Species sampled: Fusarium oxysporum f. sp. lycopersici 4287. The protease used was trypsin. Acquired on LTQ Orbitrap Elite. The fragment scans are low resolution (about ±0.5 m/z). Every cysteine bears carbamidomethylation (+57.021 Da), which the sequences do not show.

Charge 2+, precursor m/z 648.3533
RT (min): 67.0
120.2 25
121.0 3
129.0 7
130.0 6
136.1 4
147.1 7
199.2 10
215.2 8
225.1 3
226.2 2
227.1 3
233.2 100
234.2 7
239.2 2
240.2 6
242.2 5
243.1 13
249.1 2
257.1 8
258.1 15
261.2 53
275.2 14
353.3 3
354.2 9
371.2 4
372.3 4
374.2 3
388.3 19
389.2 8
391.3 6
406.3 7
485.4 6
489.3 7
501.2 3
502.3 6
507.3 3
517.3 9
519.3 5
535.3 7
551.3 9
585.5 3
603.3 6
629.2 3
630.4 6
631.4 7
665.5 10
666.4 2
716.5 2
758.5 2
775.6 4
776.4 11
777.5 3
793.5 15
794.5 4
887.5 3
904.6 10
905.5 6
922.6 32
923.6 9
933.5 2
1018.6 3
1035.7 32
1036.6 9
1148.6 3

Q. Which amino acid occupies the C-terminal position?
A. Lysine, written K.

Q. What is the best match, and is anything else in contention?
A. FLIEQNYLQK (99%)

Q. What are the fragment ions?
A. 233.2 a2; 261.2 b2; 922.6 y7; 1035.7 y8; 388.3 y3; 258.1 y2-NH3; 793.5 y6; 275.2 y2; 243.1 b2-H2O; 776.4 y6-NH3; 665.5 y5; 904.6 y7-H2O; 551.3 y4; 923.6 y7 M+1; 1036.6 y8 M+1; 257.1 y2-H2O; 147.1 y1; 129.0 y1-H2O; 631.4 b5; 485.4 b4-H2O; 603.3 a5; 371.2 y3-NH3; 794.5 y6 M+1; 136.1 immonium Y; 777.5 y6-NH3 M+1; 1148.6 y9; 1018.6 y8-NH3; 374.2 b3; 666.4 y5 M+1

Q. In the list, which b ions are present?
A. b2, b3 and b5.